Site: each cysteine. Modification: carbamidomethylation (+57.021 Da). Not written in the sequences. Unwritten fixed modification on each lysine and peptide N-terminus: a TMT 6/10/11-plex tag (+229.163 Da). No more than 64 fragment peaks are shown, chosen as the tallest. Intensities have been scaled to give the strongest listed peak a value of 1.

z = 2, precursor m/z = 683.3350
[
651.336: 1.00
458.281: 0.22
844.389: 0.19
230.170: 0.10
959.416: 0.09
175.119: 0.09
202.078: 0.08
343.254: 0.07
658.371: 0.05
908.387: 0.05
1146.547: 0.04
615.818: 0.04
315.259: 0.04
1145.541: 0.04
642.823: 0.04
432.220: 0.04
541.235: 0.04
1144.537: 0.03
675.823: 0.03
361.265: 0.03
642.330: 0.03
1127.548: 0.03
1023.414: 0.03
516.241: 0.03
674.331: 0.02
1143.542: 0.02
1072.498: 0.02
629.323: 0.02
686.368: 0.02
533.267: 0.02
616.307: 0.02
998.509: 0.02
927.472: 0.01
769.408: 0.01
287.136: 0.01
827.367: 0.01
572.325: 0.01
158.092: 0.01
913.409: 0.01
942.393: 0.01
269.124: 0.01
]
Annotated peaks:
y1 +R 175.119
y4 +GAE 432.220
y5 +T 533.267
y8 +NNM(+15.99) 908.387
y9 +N(+0.98) 1023.414
b1 +L 343.254
b2 +N(+0.98) 458.281
b3 +N 572.325
b4 +N 686.368
y1-NH3 158.092
y2-NH3 287.136
y5-NH3 516.241
y6-CH4SO 616.307
y8-CH4SO 844.389
y9-CH4SO 959.416
b5-CH4SO 769.408
b7-CH4SO 927.472
b8-CH4SO 998.509
b9-CH4SO 1127.548
a1 315.259
a4 658.371
prec-CH4SO++ 651.336
prec-H2O++ 674.331
tag ion 230.170
Leading candidate: LN(+0.98)NNM(+15.99)TGAER
Posterior probability: 0.99
Modifications: deamidation on N2 and oxidation on M5 | Chemical formula: C51[13C]4H93N16[15N]O21S | Monoisotopic mass: 1364.6557 Da | Mass error: -0.2 ppm | Intensity explained: 81% | Backbone bonds with an ion: 7 of 9 | Order not shown by the fragments: G7-E9

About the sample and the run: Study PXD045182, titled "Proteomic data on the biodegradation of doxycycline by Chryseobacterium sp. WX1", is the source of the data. Species: Chryseobacterium sp. P567. Experimental condition: strain: WX1; material: cells; time: 24 h; medium: doxycycline degradation medium. The protease here was trypsin. Peptides were fragmented with HCD and the spectra were recorded on Orbitrap Exploris 480.